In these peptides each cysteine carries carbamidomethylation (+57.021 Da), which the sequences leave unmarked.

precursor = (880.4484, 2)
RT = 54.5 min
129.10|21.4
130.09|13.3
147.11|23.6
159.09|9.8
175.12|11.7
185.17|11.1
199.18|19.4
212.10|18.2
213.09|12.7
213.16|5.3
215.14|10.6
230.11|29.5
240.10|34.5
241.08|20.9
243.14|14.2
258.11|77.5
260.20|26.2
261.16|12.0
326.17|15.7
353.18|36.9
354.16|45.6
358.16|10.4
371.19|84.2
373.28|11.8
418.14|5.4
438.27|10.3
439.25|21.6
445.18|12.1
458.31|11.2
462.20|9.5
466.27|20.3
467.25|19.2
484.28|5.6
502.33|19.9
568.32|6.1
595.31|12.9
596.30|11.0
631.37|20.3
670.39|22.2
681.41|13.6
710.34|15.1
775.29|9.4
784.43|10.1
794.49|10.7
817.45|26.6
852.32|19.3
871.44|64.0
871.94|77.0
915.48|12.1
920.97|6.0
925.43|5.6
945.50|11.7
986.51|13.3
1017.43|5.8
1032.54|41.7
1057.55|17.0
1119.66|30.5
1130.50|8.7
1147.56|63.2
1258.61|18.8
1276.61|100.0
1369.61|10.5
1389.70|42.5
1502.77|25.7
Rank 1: QELIEDSQWEEILK [0.99]
Molecular formula: C78H122N18O28; Calculated monoisotopic mass: 1758.8676 Da; Precursor error: +8.3 ppm; Explained intensity: 75%; Bonds covered: 12 of 13; Taxon: Homo sapiens; Precursor neutral mass: 1758.882 Da
Fragment matches: 147.11 y1 | 260.20 y2 | 373.28 y3 | 502.33 y4 | 631.37 y5 | 817.45 y6 | 945.50 y7 | 1032.54 y8 | 1147.56 y9 | 1276.61 y10 | 1389.70 y11 | 1502.77 y12 | 258.11 b2 | 371.19 b3 | 484.28 b4 | 129.10 y1-18 | 130.09 y1-17 | 1258.61 y10-18 | 240.10 b2-18 | 241.08 b2-17 | 353.18 b3-18 | 354.16 b3-17 | 466.27 b4-18 | 467.25 b4-17 | 595.31 b5-18 | 710.34 b6-18 | 925.43 b8-18 | 1369.61 b11-18 | 230.11 a2 | 871.44 p-18^2 | 871.94 p-17^2 | 215.14 internal-EL-28 | 243.14 internal-EL | 358.16 internal-IED | 445.18 internal-WEE | 159.09 Imm-W

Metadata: The sample under study is from Homo sapiens. How were the ions fragmented? By HCD.